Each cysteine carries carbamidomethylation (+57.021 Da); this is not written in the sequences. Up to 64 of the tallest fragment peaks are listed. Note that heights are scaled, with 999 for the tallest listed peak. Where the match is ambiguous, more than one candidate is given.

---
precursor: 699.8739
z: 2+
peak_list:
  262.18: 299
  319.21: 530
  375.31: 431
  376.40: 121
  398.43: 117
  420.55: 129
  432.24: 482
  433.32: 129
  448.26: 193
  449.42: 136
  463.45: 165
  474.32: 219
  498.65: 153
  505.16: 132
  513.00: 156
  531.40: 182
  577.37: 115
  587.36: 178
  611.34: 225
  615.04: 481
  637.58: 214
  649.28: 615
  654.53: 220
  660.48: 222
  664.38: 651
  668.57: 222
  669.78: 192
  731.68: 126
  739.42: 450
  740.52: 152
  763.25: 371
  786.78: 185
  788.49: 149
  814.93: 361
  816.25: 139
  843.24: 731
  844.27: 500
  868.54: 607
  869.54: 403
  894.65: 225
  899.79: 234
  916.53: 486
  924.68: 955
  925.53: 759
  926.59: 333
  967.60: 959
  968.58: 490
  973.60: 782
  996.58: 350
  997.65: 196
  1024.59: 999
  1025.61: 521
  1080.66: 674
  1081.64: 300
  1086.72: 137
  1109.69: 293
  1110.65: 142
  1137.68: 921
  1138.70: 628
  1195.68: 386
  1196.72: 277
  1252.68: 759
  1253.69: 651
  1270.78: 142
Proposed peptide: LSQTMLGHVGLN(+0.98)K (confidence 50%); something unlisted (confidence 50%)
Measured neutral mass: 1397.733 Da
Fragment matches:
262.18	y2
375.31	y3
376.40	y3 isotope
432.24	y4
433.32	y4 isotope
513.00	b10++
531.40	y5
668.57	y6
868.54	b8
869.54	b8 isotope
967.60	b9
968.58	b9 isotope
1024.59	b10
1025.61	b10 isotope
1109.69	a11
1137.68	b11
1138.70	b11 isotope
1252.68	b12
1253.69	b12 isotope

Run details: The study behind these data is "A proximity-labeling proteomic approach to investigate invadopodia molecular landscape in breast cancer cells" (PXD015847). The sample analysed here came from Homo sapiens. Experimental condition: strain: MDA-MB-231; material: cells; extract: avidin pulldown of biotinylated proteins. The sample was digested using trypsin. The instrument was LTQ Orbitrap Velos. Expect fragment mass errors of up to 0.5 m/z.